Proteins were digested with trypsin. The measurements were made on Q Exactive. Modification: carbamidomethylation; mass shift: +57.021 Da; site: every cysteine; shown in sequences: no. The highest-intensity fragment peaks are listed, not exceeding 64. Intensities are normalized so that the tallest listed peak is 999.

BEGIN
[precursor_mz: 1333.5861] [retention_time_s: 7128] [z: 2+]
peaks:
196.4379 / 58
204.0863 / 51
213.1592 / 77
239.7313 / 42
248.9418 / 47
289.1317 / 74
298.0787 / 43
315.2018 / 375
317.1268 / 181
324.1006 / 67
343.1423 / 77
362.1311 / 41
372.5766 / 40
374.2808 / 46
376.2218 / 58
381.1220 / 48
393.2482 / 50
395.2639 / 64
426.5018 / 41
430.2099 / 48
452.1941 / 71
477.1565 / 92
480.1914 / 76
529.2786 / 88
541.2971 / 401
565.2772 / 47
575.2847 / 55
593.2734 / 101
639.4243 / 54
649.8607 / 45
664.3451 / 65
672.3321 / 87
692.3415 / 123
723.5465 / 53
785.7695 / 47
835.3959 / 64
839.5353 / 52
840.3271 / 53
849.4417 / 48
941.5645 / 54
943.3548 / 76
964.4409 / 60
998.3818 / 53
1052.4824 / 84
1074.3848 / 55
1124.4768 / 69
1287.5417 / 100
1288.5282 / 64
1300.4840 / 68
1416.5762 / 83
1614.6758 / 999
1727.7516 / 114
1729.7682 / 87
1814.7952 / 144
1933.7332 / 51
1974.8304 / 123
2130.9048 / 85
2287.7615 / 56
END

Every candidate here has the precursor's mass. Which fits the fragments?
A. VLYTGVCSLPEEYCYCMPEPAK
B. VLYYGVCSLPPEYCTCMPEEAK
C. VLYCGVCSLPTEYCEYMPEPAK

(C)
Matched b and y ions: 5 for A, 2 for B and 18 for C.

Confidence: very strong, 99%
Peak assignments: 213.1592 b2, 315.2018 y3, 317.1268 int CGV, 324.1006 int YC, 376.2218 b3, 381.1220 int YCG, 477.1565 int CGVC, 480.1914 int YCGV, 541.2971 y5, 565.2772 a5, 593.2734 b5, 664.3451 a6, 672.3321 y6, 692.3415 b6, 835.3959 y7, 964.4409 y8, 1052.4824 b9, 1124.4768 y9, 1287.5417 y10, 1416.5762 y11, 1614.6758 y13, 1727.7516 y14, 1814.7952 y15, 1974.8304 y16, 2130.9048 y18